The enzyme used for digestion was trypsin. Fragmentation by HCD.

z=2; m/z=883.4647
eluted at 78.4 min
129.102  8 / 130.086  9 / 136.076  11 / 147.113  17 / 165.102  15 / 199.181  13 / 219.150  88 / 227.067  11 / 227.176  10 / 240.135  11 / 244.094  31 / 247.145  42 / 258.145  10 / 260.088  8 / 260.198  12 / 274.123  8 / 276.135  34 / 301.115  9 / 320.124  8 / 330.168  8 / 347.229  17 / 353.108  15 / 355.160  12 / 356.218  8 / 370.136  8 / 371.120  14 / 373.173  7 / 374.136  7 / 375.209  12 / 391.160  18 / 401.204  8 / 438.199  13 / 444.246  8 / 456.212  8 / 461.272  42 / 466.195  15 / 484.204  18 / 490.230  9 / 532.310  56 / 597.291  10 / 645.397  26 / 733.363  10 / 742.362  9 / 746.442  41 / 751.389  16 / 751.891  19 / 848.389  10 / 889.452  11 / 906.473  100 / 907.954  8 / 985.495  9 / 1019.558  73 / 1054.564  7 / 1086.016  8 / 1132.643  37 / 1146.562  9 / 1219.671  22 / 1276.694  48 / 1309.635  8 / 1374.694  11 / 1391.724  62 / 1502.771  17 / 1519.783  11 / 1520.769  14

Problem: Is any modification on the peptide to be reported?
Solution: Yes, record carbamidomethylation on C9.

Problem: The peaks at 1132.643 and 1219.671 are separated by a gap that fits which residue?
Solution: The gap is 87.028, which matches serine (S), residue mass 87.032.

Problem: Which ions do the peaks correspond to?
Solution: y_1 at 147.113 | y_2 at 260.198 | y_3 at 347.229 | y_4 at 461.272 | y_5 at 532.310 | y_6 at 645.397 | y_7 at 746.442 | y_8 at 906.473 | y_9 at 1019.558 | y_10 at 1132.643 | y_11 at 1219.671 | y_12 at 1276.694 | y_13 at 1391.724 | y_14 at 1519.783 | b_2 at 247.145 | b_4 at 490.230 | y_1-H2O at 129.102 | y_1-NH3 at 130.086 | y_4-NH3 at 444.246 | y_8-NH3 at 889.452 | y_13-NH3 at 1374.694 | y_14-H2O 2+ at 751.389 | a_2 at 219.150 | internal LL-CO at 199.181 | internal LL at 227.176 | internal GSL-H2O at 240.135 | internal QD at 244.094 | internal GSL at 258.145 | internal DGS at 260.088 | internal LC(+57.02) at 274.123 | internal FQ at 276.135 | internal QDG at 301.115 | internal DGSL at 373.173 | internal FQD at 391.160 | y_14-H2O 2+ 13C at 751.891

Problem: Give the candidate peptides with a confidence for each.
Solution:
#1 VFQDGSLLC(+57.02)TLANSLK (confidence 0.99)

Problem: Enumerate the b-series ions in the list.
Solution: b2 and b4.

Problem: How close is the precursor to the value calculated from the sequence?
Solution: The theoretical value, m/z 883.4613, yields a relative error of +3.9 ppm.

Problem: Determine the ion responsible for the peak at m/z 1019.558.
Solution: What appears at m/z 1019.558 is y_9, namely the last 9 residues (LCTLANSLK), charge 1+.

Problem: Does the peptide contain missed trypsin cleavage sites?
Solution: No site was missed.